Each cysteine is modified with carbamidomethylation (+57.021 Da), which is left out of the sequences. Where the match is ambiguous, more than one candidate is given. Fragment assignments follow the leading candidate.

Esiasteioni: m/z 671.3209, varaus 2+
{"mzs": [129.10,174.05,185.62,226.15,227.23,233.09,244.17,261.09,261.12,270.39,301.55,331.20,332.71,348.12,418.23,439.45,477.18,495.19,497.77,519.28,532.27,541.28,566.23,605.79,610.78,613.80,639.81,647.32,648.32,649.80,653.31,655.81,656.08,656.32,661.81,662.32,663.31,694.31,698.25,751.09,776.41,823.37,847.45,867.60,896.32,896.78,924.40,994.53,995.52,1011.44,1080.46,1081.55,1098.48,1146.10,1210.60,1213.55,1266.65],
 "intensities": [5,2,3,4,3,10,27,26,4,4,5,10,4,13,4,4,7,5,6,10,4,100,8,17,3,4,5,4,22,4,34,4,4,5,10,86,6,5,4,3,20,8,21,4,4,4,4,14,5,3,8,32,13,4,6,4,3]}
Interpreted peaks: 541.28 = y10^2+, 662.32 = prec-H2O^2+, 1081.55 = y10, 244.17 = y2, 261.09 = b2, 648.32 = y6, 847.45 = y8, 776.41 = y7, 605.79 = y11^2+, 994.53 = y9, 348.12 = b3, 1098.48 = b10, 519.28 = y5, 331.20 = y3, 233.09 = a2, 1080.46 = b10-H2O, 823.37 = b7, 566.23 = b5, 477.18 = b4-H2O, 1210.60 = y11, 497.77 = y9^2+, 694.31 = b6, 129.10 = y1-H2O, 495.19 = b4, 532.27 = y10-H2O^2+, 418.23 = y4, 924.40 = b8, 226.15 = y2-H2O, 1011.44 = b9
Candidate sequences:
1. MESFAKETSSPK, 0.99
Mods: none
Elemental formula: C57H92N14O21S
Calculated mass: 1340.6282 Da
Precursor error: -0.7 ppm
Measured neutral mass: 1340.627 Da

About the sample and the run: Sample details: run type: standard. Dissociation method: HCD. The sample consists of synthetic peptides.